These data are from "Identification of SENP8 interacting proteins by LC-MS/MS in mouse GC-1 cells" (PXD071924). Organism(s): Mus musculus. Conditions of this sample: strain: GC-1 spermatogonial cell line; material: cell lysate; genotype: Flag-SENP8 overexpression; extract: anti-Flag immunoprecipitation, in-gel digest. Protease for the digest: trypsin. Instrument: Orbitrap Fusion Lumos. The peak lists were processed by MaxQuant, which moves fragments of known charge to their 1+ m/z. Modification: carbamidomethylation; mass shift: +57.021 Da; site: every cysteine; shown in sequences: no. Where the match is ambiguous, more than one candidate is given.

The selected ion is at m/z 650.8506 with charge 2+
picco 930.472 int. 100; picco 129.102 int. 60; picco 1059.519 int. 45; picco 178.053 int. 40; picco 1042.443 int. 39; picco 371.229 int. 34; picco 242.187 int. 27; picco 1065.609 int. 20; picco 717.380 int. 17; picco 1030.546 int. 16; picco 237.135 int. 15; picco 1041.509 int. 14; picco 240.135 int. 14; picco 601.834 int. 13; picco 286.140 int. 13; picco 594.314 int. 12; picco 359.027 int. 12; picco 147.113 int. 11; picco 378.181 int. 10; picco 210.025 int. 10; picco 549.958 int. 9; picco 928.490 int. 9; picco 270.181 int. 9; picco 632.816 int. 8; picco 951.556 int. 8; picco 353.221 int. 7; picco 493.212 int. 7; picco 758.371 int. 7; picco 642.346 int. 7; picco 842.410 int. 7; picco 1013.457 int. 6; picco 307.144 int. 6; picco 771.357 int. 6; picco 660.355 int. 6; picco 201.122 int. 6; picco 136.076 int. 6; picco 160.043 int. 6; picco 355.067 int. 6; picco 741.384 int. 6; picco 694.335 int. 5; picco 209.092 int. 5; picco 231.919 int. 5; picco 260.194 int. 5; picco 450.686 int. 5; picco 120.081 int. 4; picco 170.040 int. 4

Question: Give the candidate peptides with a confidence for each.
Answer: {"LKEPLNLDACK": "99%"}

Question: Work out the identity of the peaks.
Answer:
  129.102 y1-H2O
  147.113 y1
  242.187 b2
  307.144 y2
  353.221 b3-H2O
  371.229 b3
  378.181 y3
  493.212 y4
  594.314 y10^2+
  930.472 y8
  1041.509 y9-H2O
  1059.519 y9

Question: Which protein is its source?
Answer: Uroplakin-1b (Upk1b, Q9Z2C6), residues 196 to 206.